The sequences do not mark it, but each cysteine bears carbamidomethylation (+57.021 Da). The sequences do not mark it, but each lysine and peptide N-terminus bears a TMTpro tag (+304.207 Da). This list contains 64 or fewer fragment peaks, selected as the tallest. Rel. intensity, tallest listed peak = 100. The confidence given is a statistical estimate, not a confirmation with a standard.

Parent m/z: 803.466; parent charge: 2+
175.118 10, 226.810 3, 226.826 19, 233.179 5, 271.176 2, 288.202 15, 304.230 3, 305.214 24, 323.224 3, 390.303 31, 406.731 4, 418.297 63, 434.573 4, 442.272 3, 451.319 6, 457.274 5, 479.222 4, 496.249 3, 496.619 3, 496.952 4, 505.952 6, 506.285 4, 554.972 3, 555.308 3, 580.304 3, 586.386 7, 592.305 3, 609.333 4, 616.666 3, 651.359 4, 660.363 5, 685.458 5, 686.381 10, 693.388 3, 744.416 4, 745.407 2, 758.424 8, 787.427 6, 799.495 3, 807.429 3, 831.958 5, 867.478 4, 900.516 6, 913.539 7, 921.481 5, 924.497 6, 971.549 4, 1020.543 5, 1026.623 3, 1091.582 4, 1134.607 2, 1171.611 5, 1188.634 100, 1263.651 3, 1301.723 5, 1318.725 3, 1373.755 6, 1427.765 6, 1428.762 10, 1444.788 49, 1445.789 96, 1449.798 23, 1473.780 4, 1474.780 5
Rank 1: LPAVNNIYELR - secure, 99%
Theoretical neutral mass: 1604.9211 Da
Bond coverage: 9 of 10
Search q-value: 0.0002
Observed mass: 1604.917 Da
Order not shown by the fragments: Y8-E9
Peak annotations: y1 at 175.118; y2-17 at 271.176; y2 at 288.202; intact tag at 305.214; a1 at 390.303; b1 at 418.297; int(PAVNN) at 496.249; y4 at 580.304; b3 at 586.386; int(PAVNNI) at 609.333; b4 at 685.458; y5 at 693.388; b5 at 799.495; y6 at 807.429; b6 at 913.539; y7 at 921.481; y8 at 1020.543; b7 at 1026.623; y9 at 1091.582; y10-17 at 1171.611; y10 at 1188.634; b9 at 1318.725

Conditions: Proteolysis: trypsin. Acquisition was done on Orbitrap Fusion Lumos.